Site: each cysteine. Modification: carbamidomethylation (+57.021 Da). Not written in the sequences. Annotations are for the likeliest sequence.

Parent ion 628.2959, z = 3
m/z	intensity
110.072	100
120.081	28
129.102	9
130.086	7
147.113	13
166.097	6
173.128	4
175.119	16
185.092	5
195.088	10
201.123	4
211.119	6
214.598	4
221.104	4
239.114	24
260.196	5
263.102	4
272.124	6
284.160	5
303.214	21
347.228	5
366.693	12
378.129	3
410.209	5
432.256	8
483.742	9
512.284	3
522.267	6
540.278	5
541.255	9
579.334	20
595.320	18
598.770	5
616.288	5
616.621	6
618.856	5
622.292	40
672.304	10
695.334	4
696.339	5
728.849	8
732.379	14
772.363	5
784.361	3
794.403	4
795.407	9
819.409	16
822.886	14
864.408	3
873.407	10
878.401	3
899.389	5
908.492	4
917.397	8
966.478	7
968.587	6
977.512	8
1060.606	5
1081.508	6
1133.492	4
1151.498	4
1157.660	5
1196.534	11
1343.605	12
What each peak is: 175.119: y1, 303.214: y2, 432.256: y3, 595.320: y4, 732.379: y5, 366.693: y5²⁺, 819.409: y6, 410.209: y6²⁺, 966.478: y7, 483.742: y7²⁺, 1081.508: y8, 541.255: y8²⁺, 1196.534: y9, 598.770: y9²⁺, 1343.605: y10, 672.304: y10²⁺, 728.849: y11²⁺, 772.363: y12²⁺, 822.886: y13²⁺, 873.407: y14²⁺, 239.114: b2, 540.278: b5, 917.397: b8, 1151.498: b10, 864.408: y14-H2O²⁺, 221.104: b2-H2O, 522.267: b5-H2O, 784.361: b7-H2O, 899.389: b8-H2O, 1133.492: b10-H2O, 211.119: a2, 512.284: a5, 622.292: precursor-H2O³⁺, 173.128: int SI-CO, 201.123: int SI, 263.102: int FD, 378.129: int FDD, 110.072: H immonium, 120.081: F immonium
Proposed sequence: HTTSIFDDFSHYEKR
Confidence: very strong, 99%
Modifications: none; Chemical formula: C84H119N23O27; Calculated monoisotopic mass: 1881.8646 Da; Intensity explained: 74%; Backbone bonds with an ion: 14 of 14; Observed mass: 1881.866 Da

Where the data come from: Sample from Mus musculus. The digesting enzyme was trypsin. Data acquired on Q Exactive HF.